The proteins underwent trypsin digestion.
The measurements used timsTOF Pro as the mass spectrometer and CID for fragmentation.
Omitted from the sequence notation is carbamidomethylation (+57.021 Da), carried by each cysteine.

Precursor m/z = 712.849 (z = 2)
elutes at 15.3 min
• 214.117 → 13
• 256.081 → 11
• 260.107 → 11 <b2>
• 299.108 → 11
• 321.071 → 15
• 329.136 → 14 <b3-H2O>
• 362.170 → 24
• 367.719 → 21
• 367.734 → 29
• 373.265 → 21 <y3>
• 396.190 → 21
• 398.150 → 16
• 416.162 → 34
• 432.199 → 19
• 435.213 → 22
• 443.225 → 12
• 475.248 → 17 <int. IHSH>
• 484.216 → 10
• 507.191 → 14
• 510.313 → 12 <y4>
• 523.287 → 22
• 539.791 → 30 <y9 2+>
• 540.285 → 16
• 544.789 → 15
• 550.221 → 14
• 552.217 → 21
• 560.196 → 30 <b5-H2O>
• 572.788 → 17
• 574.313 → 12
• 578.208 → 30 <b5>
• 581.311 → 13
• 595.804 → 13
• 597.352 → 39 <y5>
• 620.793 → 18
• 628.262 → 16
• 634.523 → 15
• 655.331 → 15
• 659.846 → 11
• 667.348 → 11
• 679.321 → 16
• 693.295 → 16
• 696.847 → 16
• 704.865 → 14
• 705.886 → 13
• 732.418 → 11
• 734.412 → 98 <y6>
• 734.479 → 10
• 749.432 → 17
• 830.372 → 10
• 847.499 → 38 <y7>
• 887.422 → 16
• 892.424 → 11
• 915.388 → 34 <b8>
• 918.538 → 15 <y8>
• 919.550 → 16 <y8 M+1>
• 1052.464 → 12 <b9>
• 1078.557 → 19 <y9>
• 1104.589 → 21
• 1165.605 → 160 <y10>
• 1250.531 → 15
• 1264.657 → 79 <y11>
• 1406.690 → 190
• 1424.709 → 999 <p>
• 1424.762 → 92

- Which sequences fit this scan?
  CVSCAIHSHVVR
Match probability: 99%